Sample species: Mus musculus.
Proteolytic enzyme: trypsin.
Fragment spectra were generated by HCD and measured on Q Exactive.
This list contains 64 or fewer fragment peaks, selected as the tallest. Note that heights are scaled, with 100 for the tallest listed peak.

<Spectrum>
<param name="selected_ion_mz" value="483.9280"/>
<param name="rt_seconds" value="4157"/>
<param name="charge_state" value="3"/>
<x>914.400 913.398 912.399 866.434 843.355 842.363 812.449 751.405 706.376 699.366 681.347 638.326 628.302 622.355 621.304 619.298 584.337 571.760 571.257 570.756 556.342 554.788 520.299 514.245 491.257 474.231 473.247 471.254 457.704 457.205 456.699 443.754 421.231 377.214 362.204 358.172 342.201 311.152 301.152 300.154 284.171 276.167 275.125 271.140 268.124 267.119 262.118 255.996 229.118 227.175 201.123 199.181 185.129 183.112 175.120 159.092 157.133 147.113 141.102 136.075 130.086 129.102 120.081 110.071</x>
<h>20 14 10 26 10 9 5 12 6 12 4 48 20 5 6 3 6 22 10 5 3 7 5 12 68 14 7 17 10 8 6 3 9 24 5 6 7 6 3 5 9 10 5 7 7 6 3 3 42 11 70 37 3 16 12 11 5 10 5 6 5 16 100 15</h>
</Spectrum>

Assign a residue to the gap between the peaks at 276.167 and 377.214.
The step is 101.047; threonine (T) has residue mass 101.048 and matches it.

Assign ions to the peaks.
120.081 -> F immonium | 175.120 -> y1 | 201.123 -> a2 | 229.118 -> b2 | 262.118 -> internal-FN | 276.167 -> y2 | 311.152 -> y5-NH3 2+ | 342.201 -> b3 | 358.172 -> internal-K(+114.04)D | 377.214 -> y3 | 471.254 -> b7-H2O 2+ | 473.247 -> y4-H2O | 474.231 -> y4-NH3 | 491.257 -> y4 | 554.788 -> y8 2+ | 556.342 -> a4 | 584.337 -> b4 | 621.304 -> y5-NH3 | 638.326 -> y5 | 681.347 -> b5-H2O | 699.366 -> b5 | 751.405 -> y6 | 812.449 -> b6 | 866.434 -> y7

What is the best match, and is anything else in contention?
LDLK(+114.04)DIFNTTR (99%)

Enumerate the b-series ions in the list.
b2, b3, b4, b5 and b6.